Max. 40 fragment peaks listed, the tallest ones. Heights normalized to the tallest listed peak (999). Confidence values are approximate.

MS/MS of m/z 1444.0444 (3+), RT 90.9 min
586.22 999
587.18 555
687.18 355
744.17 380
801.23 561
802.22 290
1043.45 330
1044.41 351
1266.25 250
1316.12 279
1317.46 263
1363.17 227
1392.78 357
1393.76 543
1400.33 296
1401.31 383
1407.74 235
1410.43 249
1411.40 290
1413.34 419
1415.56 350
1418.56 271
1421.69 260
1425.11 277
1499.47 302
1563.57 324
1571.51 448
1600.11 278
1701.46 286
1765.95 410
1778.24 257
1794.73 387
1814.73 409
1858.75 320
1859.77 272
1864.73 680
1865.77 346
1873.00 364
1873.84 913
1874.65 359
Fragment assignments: y5 at 586.22 | y6 +T at 687.18 | y7 +G at 744.17 | y8 +G at 801.23 | y10 +EL at 1043.45 | y31(2+) at 1571.51 | b24(2+) at 1316.12 | b26(2+) +TA at 1401.31 | b35(2+) at 1873.00 | b26-18(2+) at 1392.78 | y27(2+) or y13 at 1400.33 | y8 13C at 802.22
Proposed peptide: [+57.0215]-QGQIIYNWQGAQSTQDEVAASAILTAQLDEELGGTPVQSR [low, 40%]
Measured neutral mass: 4329.111 Da

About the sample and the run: The peptides result from digestion with trypsin. Dissociation method: CID. Fragment masses are of low resolution, good to about 0.5 m/z.